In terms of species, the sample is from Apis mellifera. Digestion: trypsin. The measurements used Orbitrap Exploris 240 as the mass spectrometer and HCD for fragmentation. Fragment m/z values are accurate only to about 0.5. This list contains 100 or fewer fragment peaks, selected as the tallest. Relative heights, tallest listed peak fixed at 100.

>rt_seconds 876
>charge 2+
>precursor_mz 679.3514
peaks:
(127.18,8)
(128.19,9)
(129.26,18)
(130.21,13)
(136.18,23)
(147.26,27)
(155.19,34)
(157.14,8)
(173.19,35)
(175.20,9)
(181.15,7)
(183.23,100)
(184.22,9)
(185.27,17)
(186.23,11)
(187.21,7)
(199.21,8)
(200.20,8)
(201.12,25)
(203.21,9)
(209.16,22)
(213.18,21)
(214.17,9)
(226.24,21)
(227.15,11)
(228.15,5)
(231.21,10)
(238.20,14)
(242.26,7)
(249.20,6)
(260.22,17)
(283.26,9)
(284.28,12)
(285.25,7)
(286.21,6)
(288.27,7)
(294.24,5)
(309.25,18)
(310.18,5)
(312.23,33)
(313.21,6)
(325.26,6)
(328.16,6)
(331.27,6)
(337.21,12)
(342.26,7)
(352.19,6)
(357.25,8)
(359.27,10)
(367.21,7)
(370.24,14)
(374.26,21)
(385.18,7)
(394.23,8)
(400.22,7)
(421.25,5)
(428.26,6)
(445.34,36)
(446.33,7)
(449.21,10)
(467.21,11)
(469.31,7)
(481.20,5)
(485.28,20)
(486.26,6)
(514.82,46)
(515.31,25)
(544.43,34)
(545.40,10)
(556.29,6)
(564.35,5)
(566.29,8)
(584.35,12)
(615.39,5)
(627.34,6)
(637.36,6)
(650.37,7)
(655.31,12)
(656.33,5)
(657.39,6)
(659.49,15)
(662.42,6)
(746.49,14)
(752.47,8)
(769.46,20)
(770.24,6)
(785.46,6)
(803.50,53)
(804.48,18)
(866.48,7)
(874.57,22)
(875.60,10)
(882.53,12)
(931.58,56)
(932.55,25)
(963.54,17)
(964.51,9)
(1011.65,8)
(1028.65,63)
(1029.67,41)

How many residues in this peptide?
Number of residues: 14.

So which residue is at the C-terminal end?
Lysine, symbol K.

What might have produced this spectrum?
VTEPGAGSDVANIK [99%]

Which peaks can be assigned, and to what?
183.23: b2-H2O
1028.65: y11
931.58: y10
803.50: y8
514.82: y11++
1029.67: y11 M+1
445.34: y4
173.19: a2
544.43: y5
312.23: b3-H2O
147.26: y1
932.55: y10 M+1
201.12: b2
874.57: y9
374.26: y3
129.26: y1-H2O
804.48: y8 M+1
260.22: y2
659.49: y6
746.49: y7
584.35: a7
875.60: y9 M+1
545.40: y5 M+1
1011.65: y11-NH3
357.25: y3-NH3
446.33: y4 M+1
242.26: y2-H2O
785.46: y8-H2O
428.26: y4-NH3

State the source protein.
Medium-chain specific acyl-CoA dehydrogenase, mitochondrial (408567, A0A7M7R2U7), residues 155 to 168.

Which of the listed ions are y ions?
y1, y2, y3, y4, y5, y6, y7, y8, y9, y10 and y11.

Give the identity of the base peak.
m/z 183.23, ion b2-H2O, the first 2 residues (VT), charge 1+ after loss of water.

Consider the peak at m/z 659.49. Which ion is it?
The signal at m/z 659.49 is annotated y6: the last 6 residues (DVANIK), charge 1+.